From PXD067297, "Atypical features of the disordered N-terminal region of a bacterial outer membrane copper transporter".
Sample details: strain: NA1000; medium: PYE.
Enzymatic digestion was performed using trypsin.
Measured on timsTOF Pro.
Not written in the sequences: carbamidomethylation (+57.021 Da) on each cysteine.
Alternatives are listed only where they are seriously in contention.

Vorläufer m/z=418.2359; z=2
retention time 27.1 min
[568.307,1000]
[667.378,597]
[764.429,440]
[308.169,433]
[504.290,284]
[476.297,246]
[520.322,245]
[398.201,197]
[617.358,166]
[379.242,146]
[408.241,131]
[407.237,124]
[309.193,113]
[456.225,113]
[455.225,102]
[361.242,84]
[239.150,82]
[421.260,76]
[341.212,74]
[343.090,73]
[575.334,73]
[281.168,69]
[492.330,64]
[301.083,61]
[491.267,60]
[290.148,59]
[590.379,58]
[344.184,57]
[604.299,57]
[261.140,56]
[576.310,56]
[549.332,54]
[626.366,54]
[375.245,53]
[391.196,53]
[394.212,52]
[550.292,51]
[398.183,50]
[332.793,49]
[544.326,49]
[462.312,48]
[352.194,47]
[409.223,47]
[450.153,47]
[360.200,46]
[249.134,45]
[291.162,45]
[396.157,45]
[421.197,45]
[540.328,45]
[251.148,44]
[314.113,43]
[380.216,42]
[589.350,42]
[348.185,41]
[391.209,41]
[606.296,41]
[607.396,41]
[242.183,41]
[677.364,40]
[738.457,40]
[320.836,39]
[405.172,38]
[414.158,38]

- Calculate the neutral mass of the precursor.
  834.457 Da [(m/z − 1.00728) × 2].

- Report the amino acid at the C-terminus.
  The residue is glutamate (E).

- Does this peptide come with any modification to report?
  Nope.

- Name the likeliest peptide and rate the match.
    APVLGHLE	confident, 99%

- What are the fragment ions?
  y2 261.140, y3 398.201, y4 455.225, y5 568.307, y6 667.378, y7 764.429, b6 575.334, y5-H2O 550.292, int LGH 308.169, int VLGH 407.237, int PVLGH 504.290

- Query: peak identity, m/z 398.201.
  Ion y3 is the peak at m/z 398.201: the last 3 residues (HLE), charge 1+.

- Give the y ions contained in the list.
  y2, y3, y4, y5, y6 and y7.

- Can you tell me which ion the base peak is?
  At m/z 568.307 the ion is y5, which denotes the last 5 residues (LGHLE), charge 1+.